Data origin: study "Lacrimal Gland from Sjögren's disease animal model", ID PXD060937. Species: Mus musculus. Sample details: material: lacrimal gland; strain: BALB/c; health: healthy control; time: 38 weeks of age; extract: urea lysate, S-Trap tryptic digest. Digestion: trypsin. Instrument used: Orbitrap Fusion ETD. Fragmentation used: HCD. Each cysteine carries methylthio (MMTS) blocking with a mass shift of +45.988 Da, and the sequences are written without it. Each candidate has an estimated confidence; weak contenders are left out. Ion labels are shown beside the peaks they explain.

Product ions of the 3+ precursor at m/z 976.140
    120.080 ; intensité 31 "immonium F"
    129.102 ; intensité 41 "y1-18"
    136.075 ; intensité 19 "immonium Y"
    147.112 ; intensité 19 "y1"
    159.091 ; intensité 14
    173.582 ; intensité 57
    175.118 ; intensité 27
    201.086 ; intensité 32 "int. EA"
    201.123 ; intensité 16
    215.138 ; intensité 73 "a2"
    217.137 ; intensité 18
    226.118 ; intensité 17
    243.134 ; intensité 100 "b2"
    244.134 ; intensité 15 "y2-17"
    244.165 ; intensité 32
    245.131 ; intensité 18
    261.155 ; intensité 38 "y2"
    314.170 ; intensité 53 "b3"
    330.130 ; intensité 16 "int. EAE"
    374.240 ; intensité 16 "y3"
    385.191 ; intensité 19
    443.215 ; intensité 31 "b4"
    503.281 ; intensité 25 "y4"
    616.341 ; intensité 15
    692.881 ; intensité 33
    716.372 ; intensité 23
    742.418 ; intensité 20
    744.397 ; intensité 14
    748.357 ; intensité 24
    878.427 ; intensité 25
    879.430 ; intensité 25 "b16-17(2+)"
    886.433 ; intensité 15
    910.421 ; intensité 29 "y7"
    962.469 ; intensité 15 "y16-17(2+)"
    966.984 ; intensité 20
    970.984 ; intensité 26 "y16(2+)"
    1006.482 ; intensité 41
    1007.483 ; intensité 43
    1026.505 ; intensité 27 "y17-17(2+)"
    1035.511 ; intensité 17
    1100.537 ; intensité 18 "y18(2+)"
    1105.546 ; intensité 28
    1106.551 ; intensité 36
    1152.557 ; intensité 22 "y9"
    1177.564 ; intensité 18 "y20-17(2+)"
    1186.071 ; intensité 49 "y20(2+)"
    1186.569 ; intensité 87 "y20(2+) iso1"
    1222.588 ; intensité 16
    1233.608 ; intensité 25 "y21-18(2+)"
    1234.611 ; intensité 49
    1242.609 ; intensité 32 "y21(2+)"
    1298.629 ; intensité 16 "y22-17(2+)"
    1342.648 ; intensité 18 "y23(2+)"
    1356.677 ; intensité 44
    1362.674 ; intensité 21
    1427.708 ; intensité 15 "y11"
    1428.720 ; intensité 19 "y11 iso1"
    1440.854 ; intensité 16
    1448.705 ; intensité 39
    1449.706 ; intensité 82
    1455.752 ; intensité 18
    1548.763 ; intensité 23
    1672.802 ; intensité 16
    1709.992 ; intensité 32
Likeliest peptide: LEAELGNMQGLVEDFKNKYEDEINK (almost certain)
Modified residues: none; Molecular formula: C127H200N32O45S; From protein: Keratin, type II cytoskeletal 8 (Krt8, P11679); Species: Mus musculus; Precursor neutral mass: 2925.398 Da; Order not shown by the fragments: L1-E2, G6-N7, M8-Q9, G10-D14, F15-K16, N17-K18, Y19-D21
Likely interfering peptide: MLSAVSQQVQCIQEALR (2+, m/z 975.48): y1 at 175.118; b2 at 245.131; y5 at 616.341; y7 at 878.427; y8 at 1006.482; y9 at 1105.546; y12 at 1448.705